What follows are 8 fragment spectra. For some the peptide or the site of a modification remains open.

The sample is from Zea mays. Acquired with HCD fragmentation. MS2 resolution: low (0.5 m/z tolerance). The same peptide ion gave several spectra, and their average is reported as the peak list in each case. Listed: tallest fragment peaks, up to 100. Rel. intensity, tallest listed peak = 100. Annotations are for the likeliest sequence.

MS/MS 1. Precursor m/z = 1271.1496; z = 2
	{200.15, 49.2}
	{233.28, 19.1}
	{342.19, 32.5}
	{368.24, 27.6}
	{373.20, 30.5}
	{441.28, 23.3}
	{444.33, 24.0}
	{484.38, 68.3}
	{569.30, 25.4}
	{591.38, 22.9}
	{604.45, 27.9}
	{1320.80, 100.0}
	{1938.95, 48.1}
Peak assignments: 484.38 = y4; 1320.80 = y13; 1938.95 = y18; 200.15 = b2 +AQ; 342.19 = b4 +AA
Candidates:
1. AQAANFPFC[+57.0215]TISPNVGVVAIPDPR (0.60)
2. another sequence or form (0.40)

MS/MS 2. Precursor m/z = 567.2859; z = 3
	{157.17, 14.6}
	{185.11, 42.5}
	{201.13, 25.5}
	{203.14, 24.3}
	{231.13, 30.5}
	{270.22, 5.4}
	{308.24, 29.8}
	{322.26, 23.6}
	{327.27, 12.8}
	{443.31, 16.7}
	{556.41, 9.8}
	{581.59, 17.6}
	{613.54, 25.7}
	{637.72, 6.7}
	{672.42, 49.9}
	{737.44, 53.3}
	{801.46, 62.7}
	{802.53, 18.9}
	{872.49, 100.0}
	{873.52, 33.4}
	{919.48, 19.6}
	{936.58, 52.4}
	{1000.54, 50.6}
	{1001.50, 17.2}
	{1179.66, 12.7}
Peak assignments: 322.26 = y2 +M[+15.9949]R; 672.42 = y5 +VNH; 801.46 = y6 +E; 872.49 = y7 +A; 1000.54 = y8 +Q; 231.13 = b2 +ET; 157.17 = y1-H2O; 613.54 = y11-H2O^2; 327.27 = b3-NH3; 203.14 = a2; 802.53 = y6+i; 873.52 = y7+i; 1001.50 = y8+i
Candidates:
1. ETLLSGVQAEVNHM[+15.9949]R (0.90)
Elemental formula: C70H118N22O25S
Calculated monoisotopic mass: 1698.8359 Da

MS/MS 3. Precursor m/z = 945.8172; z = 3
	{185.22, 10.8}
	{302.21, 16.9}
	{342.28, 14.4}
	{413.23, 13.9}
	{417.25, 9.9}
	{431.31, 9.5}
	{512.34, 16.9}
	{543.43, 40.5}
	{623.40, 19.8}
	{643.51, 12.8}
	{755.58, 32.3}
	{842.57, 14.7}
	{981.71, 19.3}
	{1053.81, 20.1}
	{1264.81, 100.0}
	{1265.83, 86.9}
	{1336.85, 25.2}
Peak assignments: 543.43 = y5; 755.58 = y7 +LV; 981.71 = y9 +LL; 1264.81 = y12 +PAD; 1053.81 = y21^2; 512.34 = b5-H2O; 1265.83 = y12+i
Candidates:
1. EVAETEADGQADVNAAPADLLLVNPGKK (0.60)
2. another sequence or form (0.40)

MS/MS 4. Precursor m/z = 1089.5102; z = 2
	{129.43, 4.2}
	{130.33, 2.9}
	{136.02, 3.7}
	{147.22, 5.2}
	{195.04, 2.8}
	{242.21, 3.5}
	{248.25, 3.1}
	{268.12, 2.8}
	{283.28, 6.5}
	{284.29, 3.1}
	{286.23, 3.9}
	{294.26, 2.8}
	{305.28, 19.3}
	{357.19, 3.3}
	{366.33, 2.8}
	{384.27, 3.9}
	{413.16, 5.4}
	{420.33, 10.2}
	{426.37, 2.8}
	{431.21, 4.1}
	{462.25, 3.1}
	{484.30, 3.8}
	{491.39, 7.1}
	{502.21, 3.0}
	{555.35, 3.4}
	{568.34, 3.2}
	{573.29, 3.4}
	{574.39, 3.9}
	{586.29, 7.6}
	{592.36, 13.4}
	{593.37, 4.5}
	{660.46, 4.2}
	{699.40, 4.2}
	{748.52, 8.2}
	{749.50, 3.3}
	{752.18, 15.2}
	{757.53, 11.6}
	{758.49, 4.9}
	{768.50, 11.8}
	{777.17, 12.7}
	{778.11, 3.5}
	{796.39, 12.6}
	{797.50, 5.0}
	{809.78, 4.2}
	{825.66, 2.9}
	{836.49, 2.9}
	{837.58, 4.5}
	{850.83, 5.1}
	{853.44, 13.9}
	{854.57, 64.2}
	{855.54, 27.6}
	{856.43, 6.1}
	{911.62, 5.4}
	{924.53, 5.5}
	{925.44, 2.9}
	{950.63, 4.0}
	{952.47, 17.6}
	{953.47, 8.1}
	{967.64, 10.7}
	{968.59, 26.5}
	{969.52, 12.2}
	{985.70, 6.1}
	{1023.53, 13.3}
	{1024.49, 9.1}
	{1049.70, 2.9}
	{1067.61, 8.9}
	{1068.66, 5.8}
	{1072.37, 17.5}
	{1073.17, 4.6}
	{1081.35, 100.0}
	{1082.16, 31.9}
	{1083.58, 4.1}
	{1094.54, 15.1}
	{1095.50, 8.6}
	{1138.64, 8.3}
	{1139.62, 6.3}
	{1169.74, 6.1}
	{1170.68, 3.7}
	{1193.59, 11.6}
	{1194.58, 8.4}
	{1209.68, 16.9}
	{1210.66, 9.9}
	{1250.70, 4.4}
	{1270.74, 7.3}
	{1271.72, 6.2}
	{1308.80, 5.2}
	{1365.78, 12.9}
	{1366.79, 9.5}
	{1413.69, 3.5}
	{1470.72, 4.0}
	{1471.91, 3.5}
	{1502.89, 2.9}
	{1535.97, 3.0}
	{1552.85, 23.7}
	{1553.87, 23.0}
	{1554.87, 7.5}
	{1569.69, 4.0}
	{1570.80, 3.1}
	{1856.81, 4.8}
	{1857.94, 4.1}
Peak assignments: 147.22 = y1 +K; 248.25 = y2 +T; 305.28 = y3 +G; 420.33 = y4 +D; 491.39 = y5 +A; 592.36 = y6 +T; 748.52 = y8 +GV; 911.62 = y9 +Y; 968.59 = y10 +G; 1067.61 = y11 +V; 1138.64 = y12 +A; 1209.68 = y13 +A; 1308.80 = y14 +V; 1365.78 = y15 +G; 1502.89 = y16 +H; 752.18 = y16^2; 969.52 = b9; 1210.66 = b12 +AAV; 574.39 = y6-H2O; 950.63 = y10-H2O; 1049.70 = y11-H2O; 431.21 = b4-NH3; 796.39 = b7-NH3; 853.44 = b8-NH3; 952.47 = b9-NH3; 1023.53 = b10-NH3; 1094.54 = b11-NH3; 1193.59 = b12-NH3; 1083.58 = a11; 136.02 = imm Y; 593.37 = y6+i; 749.50 = y8+i; 797.50 = b7-NH3+i; 953.47 = b9-NH3+i; 1024.49 = b10-NH3+i; 1068.66 = y11+i; 1095.50 = b11-NH3+i; 1139.62 = y12+i; 1194.58 = b12-NH3+i; 1366.79 = y15+i
Candidates:
1. C[+57.0215]GTELDHGVAAVGYGVTADGTK (0.99)
Elemental formula: C91H144N26O34S
Calculated monoisotopic mass: 2177.0059 Da

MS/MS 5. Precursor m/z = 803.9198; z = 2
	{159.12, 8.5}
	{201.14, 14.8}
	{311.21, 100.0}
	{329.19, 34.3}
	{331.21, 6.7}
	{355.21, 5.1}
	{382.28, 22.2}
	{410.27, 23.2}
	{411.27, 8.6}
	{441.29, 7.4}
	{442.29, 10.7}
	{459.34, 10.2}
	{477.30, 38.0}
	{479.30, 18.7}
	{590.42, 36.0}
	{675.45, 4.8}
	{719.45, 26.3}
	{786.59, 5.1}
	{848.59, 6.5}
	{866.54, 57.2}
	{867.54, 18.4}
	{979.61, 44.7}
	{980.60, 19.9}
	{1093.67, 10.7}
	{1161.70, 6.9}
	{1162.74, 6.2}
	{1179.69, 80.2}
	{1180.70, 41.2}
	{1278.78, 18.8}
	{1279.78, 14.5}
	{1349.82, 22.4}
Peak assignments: 477.30 = y4; 590.42 = y5 +L; 719.45 = y6 +E; 866.54 = y7 +F; 979.61 = y8 +L; 1179.69 = y10 +SL; 1278.78 = y11 +V; 1349.82 = y12 +A; 675.45 = y12^2; 329.19 = b3 +EQA; 459.34 = y4-H2O; 848.59 = y7-H2O; 1161.70 = y10-H2O; 311.21 = b3-H2O; 410.27 = b4-H2O; 867.54 = y7+i; 980.60 = y8+i; 1180.70 = y10+i; 1279.78 = y11+i
Candidates:
1. EQAVSLLFELSENK (0.99)
Elemental formula: C71H115N17O25
Calculated monoisotopic mass: 1605.8250 Da

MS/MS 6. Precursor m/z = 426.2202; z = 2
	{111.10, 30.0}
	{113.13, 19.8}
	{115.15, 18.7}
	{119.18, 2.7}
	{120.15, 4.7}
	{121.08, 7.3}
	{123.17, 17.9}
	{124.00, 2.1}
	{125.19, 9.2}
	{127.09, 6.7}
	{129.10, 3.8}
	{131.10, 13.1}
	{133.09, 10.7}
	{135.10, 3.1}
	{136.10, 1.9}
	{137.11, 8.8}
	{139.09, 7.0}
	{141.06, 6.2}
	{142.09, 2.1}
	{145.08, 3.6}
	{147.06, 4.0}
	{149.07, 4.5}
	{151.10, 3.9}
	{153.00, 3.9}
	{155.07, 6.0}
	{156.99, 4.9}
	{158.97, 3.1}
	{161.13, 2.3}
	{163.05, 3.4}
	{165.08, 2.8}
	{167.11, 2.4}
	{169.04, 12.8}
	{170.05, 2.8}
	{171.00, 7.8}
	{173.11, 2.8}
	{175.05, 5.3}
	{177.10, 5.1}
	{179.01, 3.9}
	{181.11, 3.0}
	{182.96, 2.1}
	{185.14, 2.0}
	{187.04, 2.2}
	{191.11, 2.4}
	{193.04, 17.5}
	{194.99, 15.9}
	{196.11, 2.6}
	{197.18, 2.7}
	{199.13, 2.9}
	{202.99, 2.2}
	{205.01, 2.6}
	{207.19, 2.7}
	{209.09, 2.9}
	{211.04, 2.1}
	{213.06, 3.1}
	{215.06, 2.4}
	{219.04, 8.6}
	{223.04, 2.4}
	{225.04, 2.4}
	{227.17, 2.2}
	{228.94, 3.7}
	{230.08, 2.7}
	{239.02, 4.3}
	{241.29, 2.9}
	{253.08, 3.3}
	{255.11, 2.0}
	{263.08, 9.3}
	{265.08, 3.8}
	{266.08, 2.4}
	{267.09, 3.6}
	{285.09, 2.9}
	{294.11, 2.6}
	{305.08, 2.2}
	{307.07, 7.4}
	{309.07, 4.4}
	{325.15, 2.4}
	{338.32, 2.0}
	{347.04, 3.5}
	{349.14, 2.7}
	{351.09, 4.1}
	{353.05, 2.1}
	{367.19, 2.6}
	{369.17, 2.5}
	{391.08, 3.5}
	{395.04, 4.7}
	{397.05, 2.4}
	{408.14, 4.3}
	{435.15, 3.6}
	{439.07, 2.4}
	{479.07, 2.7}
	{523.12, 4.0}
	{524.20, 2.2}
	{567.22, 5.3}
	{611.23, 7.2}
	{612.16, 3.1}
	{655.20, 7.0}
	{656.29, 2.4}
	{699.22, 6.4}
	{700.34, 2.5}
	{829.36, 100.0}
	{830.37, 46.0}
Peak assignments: 263.08 = y2 +MI; 169.04 = b2 +AP; 115.15 = y1-NH3; 151.10 = b2-H2O; 141.06 = a2
Candidates:
1. APGLSYMI (0.75)
2. another sequence or form (0.25)

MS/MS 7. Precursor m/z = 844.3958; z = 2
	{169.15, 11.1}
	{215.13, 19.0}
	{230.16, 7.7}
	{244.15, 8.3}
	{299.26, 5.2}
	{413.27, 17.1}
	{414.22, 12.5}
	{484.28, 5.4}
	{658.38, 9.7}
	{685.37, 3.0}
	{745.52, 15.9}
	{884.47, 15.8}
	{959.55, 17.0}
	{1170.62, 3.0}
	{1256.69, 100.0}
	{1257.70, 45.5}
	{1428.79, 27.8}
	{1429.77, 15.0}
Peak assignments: 745.52 = y6; 959.55 = y8 +DV; 1256.69 = y11 +PEA; 1428.79 = y13 +GD; 658.38 = b6; 484.28 = y4-H2O; 299.26 = b3-H2O; 1257.70 = y11+i; 1429.77 = y13+i
Candidates:
1. C[+57.0215]VGDPEADVENEILK (0.90)
Elemental formula: C70H114N18O28S
Calculated monoisotopic mass: 1686.7771 Da

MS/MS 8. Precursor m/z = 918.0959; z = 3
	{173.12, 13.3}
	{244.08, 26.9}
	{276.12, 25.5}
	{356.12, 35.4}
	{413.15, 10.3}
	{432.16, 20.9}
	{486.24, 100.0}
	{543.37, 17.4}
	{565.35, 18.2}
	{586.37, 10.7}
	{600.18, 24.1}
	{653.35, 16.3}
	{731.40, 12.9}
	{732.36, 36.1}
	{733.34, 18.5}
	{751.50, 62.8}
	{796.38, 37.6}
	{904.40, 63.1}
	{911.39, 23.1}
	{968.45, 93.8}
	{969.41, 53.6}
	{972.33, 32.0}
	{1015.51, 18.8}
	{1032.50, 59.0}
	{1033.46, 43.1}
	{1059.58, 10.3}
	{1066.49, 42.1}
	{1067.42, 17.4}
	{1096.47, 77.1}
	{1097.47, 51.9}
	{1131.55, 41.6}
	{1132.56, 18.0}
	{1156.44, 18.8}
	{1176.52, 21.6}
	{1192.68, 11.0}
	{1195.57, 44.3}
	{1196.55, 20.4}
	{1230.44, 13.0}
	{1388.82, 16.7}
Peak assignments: 276.12 = y2 +TR; 486.24 = y4 +PI; 244.08 = y4^2; 796.38 = y6 +YM[+15.9949]; 911.39 = y7 +D; 968.45 = y8 +G; 1096.47 = y9 +Q; 1195.57 = y10 +V; 972.33 = b10; 543.37 = b11^2 +L; 1156.44 = b12 +A; 1059.58 = y19-H2O^2; 600.18 = b7-NH3; 969.41 = y8+i; 1097.47 = y9+i; 1196.55 = y10+i
Candidates:
1. ANAGDSTPEELATATQVQGDYM[+15.9949]PITR (0.90)
Elemental formula: C114H182N32O45S
Calculated monoisotopic mass: 2751.2658 Da